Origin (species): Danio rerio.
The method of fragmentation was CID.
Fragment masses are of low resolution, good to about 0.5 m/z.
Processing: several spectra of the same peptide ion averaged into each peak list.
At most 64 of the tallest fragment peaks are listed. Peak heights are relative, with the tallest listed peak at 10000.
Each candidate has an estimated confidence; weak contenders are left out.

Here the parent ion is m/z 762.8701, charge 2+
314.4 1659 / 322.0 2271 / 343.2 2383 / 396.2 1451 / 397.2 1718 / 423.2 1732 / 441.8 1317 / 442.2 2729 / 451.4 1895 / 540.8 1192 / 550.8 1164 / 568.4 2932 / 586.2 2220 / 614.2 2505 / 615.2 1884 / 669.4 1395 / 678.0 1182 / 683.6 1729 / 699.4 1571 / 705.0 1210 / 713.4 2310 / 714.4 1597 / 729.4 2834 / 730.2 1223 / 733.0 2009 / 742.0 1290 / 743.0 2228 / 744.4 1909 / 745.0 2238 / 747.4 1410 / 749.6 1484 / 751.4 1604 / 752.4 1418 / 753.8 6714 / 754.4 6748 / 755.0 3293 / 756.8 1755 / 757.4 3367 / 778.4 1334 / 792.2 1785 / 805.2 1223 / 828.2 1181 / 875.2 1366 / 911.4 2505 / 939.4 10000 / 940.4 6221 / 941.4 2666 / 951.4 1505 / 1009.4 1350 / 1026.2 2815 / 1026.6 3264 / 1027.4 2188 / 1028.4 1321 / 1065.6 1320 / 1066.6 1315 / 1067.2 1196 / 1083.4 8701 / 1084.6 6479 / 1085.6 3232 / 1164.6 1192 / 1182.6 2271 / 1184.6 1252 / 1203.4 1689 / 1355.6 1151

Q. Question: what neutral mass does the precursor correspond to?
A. Mass (neutral) 1523.726 Da, computed as (m/z − 1.00728) × 2.

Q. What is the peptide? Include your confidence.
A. VAGDVGSPIDYEFR [almost certain]

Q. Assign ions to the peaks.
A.
322.0 y2
343.2 b4
442.2 b5
451.4 y3
586.2 b7
614.2 y4
678.0 y12++
713.4 y13++
729.4 y5
753.8 prec-H2O++
778.4 b9-H2O
911.4 b10
939.4 y7
940.4 y7 iso1
1009.4 y8-NH3
1026.6 y8
1027.4 y8 iso1
1083.4 y9
1084.6 y9 iso1
1182.6 y10
1203.4 b12

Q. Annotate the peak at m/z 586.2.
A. mz=586.2; ion=b7; description=the first 7 residues (VAGDVGS), charge 1+

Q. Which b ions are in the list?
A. b4, b5, b7, b10 and b12.